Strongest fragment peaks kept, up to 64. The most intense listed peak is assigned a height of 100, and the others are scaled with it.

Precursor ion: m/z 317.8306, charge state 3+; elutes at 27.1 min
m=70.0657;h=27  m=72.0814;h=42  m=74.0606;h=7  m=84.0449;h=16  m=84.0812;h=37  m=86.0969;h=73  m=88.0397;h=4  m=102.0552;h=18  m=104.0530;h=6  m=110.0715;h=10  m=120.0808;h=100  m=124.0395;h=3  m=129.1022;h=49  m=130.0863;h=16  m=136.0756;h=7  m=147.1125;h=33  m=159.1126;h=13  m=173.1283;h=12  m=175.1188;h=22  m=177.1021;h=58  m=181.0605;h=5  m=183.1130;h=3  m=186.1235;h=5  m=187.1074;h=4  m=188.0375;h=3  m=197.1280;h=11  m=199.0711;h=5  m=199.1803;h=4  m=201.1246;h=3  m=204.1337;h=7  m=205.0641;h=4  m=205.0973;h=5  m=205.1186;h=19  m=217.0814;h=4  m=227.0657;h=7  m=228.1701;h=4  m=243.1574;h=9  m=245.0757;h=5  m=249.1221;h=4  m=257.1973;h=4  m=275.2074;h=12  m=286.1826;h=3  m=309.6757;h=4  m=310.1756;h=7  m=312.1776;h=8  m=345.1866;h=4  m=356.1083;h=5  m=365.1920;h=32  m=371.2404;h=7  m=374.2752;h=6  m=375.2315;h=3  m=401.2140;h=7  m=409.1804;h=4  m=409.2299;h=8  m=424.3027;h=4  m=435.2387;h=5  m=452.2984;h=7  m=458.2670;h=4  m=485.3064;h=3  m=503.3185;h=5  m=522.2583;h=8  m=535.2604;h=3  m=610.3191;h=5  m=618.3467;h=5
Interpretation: GFEDEVKK
Probability: 99%
PTMs: none
Calculated mass: 950.4709 Da
Matched intensity: 59%
Cleavages seen: 6 of 7
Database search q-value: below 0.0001
Protein match: eIF5-mimic protein 2 (Bzw1, Q9CQC6)
Protein positions: 127-134
Residues the ladder does not order: G1-F2
Assignments: immonium V at 72.0814; y1++ at 74.0606; immonium E-H2O at 84.0449; immonium K-NH3 at 84.0812; immonium D at 88.0397; immonium E at 102.0552; immonium F at 120.0808; y1-H2O at 129.1022; y1-NH3 at 130.0863; y1 at 147.1125; a2 at 177.1021; b2 at 205.0973; internal-ED-CO at 217.0814; internal-ED-H2O at 227.0657; internal-VK at 228.1701; y4-H2O++ at 243.1574; internal-ED at 245.0757; y2-H2O at 257.1973; y2 at 275.2074; y5++ at 309.6757; y6-H2O++ at 365.1920; y3 at 374.2752; y4-H2O at 485.3064; y4 at 503.3185; y5 at 618.3467

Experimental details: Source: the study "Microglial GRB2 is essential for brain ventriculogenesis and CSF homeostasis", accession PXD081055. The specimen is from Mus musculus. The sample: material: whole brain; genotype: microglia-specific Grb2 knockout (Cx3cr1-Cre Grb2 fl/fl); health: hydrocephalus. Cleaved with trypsin. These are HCD spectra acquired on Q Exactive Plus.